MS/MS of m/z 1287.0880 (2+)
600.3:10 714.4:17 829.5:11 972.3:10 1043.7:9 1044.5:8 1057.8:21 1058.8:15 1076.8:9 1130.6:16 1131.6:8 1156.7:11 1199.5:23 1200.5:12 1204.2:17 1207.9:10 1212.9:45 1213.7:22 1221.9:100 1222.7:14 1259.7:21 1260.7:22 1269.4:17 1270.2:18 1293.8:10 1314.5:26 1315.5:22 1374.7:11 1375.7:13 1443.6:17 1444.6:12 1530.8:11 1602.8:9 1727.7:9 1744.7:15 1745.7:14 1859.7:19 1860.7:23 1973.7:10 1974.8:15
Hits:
1. HTMDDNEENLDESTIDNLNKIL - firm, 99%
Modified residues: none; Theoretical neutral mass: 2572.1599 Da; Error: +0.6 ppm; Intensity explained: 68%; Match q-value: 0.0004; Taxon: Homo sapiens; Order not shown by the fragments: H1-E8, N9-L10, T14-I15, L18-I21
Fragment matches:
y6+	714.4
y7+	829.5
y9+	1043.7
y10+	1130.6
y11+	1259.7
y12+	1374.7
b8+	972.3
b10+	1199.5
b11+	1314.5
b12+	1443.6
b15+	1744.7
b16+	1859.7
b17+	1973.7
b21++	1221.9
b15-NH3+	1727.7
b5+ or y5+	600.3
b21-H2O++ or b21-NH3++	1212.9
y10+ isotope	1131.6
b10+ isotope	1200.5
b11+ isotope	1315.5
b12+ isotope	1444.6
b15+ isotope	1745.7
b16+ isotope	1860.7
b17+ isotope	1974.8

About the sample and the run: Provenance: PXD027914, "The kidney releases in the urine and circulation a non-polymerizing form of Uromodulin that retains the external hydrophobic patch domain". The sample derives from Homo sapiens. Sample details: method: Orbitrap Fusion Lumos, chymotrypsin digest, CID. Digestion was done with chymotrypsin. The data were collected using CID fragmentation. Fragments were measured at unit resolution, so match them within 0.5 m/z.